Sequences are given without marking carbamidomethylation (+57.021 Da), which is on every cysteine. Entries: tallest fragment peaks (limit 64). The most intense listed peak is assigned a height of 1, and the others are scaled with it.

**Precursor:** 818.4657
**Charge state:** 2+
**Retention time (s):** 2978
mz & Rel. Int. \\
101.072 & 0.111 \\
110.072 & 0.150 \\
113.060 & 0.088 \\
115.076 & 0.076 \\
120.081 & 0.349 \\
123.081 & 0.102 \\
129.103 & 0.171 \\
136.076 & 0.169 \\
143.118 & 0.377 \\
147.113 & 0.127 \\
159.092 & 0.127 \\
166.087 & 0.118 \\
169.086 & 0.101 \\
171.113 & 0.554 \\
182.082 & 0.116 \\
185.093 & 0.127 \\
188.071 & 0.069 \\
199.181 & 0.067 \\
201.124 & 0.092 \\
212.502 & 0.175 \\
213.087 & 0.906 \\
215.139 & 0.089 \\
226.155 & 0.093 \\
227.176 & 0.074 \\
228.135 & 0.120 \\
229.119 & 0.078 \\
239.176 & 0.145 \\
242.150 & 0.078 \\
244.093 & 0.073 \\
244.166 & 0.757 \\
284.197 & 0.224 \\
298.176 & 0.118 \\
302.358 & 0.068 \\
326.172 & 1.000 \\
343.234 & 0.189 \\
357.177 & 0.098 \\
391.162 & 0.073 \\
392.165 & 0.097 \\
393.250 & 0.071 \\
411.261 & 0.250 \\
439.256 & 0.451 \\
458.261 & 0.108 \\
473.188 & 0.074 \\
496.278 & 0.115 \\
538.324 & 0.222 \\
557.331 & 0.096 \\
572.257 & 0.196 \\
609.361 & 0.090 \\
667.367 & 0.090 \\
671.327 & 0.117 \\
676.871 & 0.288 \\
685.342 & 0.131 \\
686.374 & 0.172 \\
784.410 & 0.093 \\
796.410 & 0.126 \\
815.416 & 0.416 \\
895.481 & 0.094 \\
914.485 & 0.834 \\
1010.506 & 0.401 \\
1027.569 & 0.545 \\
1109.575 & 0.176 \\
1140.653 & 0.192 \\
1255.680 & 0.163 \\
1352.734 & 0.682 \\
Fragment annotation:
y1 +K 147.113
y2 +P 244.166
y3 +V 343.234
y4 +D 458.261
y5 +V 557.331
y6 +E 686.374
y7 +E 815.416
y8 +V 914.485
y9 +I 1027.569
y10 +I 1140.653
y11 +D 1255.680
y12 +P 1352.734
y12++ 676.871
b2 +GI 171.113
b3 +I 284.197
b5 +PD 496.278
b6 +I 609.361
y1-H2O 129.103
y2-H2O 226.155
a2 143.118
int(PD-CO) 185.093
int(II-CO) 199.181
int(DI-CO) 201.124
int(PD) 213.087
int(II) 227.176
int(DI) 229.119
int(IPD) 326.172
int(IIPD) 439.256
int(EEVD) 473.188
int(PDIIV) 538.324
int(PDIIVE) 667.367
Call: GIIPDIIVEEVDVPK
Reliability: 0.99
Mods: none
Molecular formula: C75H126N16O24
Precursor error: +2.3 ppm
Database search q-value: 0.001
Precursor neutral mass: 1634.917 Da
Order taken from the database: G1-I2

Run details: Taxon: Legionella pneumophila. Sucrose gradient membrane fractionation into 12 fractions, optional 8 M urea extraction, SDS-PAGE, in-gel trypsin/chymotrypsin digestion; Easy-nLC 1200 reversed phase 57 or 87 min gradient, Q Exactive HF data-dependent HCD. The peptides come from proteins digested with trypsin. Fragmentation | HCD.